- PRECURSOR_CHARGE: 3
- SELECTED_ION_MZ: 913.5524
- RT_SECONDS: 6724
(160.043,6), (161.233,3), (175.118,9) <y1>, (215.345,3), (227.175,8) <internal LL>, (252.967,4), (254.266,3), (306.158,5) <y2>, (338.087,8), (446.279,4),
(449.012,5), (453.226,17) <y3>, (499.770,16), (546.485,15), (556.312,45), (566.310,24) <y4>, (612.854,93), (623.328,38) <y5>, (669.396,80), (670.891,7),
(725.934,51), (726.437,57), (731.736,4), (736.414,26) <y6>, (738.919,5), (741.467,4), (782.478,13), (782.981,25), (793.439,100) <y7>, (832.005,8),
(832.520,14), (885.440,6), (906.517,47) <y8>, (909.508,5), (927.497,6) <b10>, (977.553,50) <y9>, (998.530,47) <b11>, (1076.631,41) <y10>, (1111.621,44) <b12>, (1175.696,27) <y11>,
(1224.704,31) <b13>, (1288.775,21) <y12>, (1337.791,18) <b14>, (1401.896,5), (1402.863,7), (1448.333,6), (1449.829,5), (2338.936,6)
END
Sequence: IPSIATGMVGALLLLLVVALGIGLFMR (secure, 98%)
Modified residues: none
Formula: C129H224N30O30S2
Theoretical neutral mass: 2737.6366 Da
Precursor error: -0.5 ppm
Cleavages seen: 17 of 26
Organism: Homo sapiens
Order not shown by the fragments: I1-G10

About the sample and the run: Sample species: Homo sapiens. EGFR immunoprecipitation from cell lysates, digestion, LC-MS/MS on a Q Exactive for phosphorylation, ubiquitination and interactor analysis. Protein cleavage by trypsin. Peptides were fragmented with HCD.